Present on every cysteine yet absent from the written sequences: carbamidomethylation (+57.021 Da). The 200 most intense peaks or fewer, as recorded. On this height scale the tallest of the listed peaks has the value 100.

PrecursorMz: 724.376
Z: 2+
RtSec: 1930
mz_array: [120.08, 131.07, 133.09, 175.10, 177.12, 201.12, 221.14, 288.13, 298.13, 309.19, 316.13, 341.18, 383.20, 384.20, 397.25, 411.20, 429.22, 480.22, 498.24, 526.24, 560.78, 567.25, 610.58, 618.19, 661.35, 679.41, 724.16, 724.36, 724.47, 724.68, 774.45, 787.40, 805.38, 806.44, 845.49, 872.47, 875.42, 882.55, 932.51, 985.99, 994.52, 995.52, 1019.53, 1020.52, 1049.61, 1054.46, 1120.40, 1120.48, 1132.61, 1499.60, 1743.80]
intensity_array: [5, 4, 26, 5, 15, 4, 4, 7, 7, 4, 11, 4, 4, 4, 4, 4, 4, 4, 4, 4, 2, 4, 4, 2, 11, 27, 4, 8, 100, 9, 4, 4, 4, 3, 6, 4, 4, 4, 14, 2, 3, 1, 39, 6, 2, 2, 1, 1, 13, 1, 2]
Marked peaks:
m/z 201.12: y(2)-NH3
m/z 288.13: a(2)
m/z 316.13: b(2)
m/z 411.20: b(3)-H2O
m/z 429.22: b(3)
m/z 498.24: b(4)-H2O
m/z 661.35: y(7)
m/z 774.45: y(8)
m/z 787.40: b(7)
m/z 845.49: y(9)
m/z 932.51: y(10)
m/z 1019.53: y(11)
m/z 1132.61: y(12)
Leading candidate: EWISSALGSEAVAK
Assignment confidence: probable, 90%
Other candidates: none close
Modified residues: none
Chemical formula: C64H102N16O22
Matched intensity: 30%
Bond coverage: 6 of 13
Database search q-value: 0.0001
Protein match: Glucose-6-phosphate isomerase (CEY00_Acc04643, A0A2R6RMV0)
Protein's organism: Actinidia chinensis
Neutral mass: 1446.737 Da

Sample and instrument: The sample was sourced from Actinidia chinensis. Experimental condition: material: extracellular vesicles from pollen; treatment: germinated pollen; medium: germination medium (10% sucrose, boric acid, calcium nitrate). Enzyme: trypsin. Data acquired on TripleTOF 6600.